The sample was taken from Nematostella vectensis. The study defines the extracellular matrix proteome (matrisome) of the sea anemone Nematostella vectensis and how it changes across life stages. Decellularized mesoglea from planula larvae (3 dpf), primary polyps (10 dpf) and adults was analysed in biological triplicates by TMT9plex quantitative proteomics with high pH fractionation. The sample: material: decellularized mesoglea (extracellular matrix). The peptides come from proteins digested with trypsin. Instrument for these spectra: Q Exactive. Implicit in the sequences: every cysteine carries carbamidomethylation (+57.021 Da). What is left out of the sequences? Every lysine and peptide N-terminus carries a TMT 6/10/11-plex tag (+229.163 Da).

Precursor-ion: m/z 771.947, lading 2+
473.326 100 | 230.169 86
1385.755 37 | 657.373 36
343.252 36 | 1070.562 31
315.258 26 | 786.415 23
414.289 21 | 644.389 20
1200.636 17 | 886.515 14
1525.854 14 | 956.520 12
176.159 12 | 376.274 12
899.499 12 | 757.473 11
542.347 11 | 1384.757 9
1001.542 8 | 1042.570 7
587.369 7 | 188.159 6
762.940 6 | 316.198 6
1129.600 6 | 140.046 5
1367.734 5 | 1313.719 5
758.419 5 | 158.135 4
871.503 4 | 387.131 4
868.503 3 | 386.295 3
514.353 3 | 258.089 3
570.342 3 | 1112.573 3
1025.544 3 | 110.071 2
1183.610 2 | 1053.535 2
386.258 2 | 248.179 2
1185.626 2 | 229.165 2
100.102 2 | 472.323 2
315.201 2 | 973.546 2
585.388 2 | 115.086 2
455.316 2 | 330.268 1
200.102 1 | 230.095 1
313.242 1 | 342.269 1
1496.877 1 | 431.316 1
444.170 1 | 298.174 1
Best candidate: IAQDELGNPK, probability 0.99
Theoretical neutral mass: 1541.8819 Da | Backbone bonds with an ion: 9 of 9 | From protein: Polyadenylate-binding protein (NEMVEDRAFT_v1g230864, A7SSV8) | Position in protein: 132-141 | Precursor neutral mass: 1541.879 Da
Identified fragments: 473.326 (y2) | 230.169 (cleaved tag) | 657.373 (b4) | 343.252 (b1) | 1070.562 (b8) | 315.258 (a1) | 786.415 (b5) | 414.289 (b2) | 644.389 (y4) | 1200.636 (y9) | 886.515 (y6) | 956.520 (b7) | 376.274 (y1) | 899.499 (b6) | 757.473 (y5) | 542.347 (b3) | 1001.542 (y7) | 1042.570 (a8) | 587.369 (y3) | 762.940 (precursor-H2O++) | 1129.600 (y8) | 758.419 (a5) | 871.503 (a6) | 868.503 (y6-H2O) | 386.295 (a2) | 514.353 (a3) | 570.342 (y3-NH3) | 1112.573 (y8-NH3) | 1183.610 (y9-NH3) | 1053.535 (b8-NH3) | 455.316 (y2-H2O) | 200.102 (AQ internal) | 444.170 (AQDE internal)